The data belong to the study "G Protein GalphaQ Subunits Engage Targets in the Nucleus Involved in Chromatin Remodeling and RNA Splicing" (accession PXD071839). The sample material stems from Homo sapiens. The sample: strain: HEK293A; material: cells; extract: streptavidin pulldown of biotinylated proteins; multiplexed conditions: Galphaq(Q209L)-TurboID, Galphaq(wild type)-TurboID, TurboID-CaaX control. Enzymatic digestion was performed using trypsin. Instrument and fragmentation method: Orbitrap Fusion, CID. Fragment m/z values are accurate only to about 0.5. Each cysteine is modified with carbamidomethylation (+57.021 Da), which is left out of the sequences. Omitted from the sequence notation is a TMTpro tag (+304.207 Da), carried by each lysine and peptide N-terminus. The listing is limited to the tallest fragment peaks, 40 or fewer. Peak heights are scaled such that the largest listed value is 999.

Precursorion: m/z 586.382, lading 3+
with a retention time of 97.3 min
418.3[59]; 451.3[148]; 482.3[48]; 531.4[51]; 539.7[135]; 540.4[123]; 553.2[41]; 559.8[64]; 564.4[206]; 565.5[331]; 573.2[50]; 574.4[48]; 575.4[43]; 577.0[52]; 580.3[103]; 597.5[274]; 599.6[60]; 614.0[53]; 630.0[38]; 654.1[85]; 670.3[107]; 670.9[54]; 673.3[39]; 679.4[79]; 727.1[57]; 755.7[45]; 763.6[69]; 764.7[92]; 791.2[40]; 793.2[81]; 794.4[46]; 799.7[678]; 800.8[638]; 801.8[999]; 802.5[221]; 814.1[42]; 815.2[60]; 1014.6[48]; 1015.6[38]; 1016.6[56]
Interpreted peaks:
418.3  b1
451.3  y1
482.3  b3^2+
531.4  b2
539.7  b4^2+
564.4  y2
580.3  precursor-H2O^3+
597.5  b5^2+
614.0  y5^2+
654.1  b6^2+
670.3  y6^2+
679.4  y3
Proposed peptide: IIKDDIK (prob. 99%)
Modified residues: only the fixed ones; Elemental formula: C62[13C]21H144N12[15N]6O21; Share of listed intensity explained: 24%; Bonds covered: 6 of 6; Protein's organism: Homo sapiens; Order taken from the database: none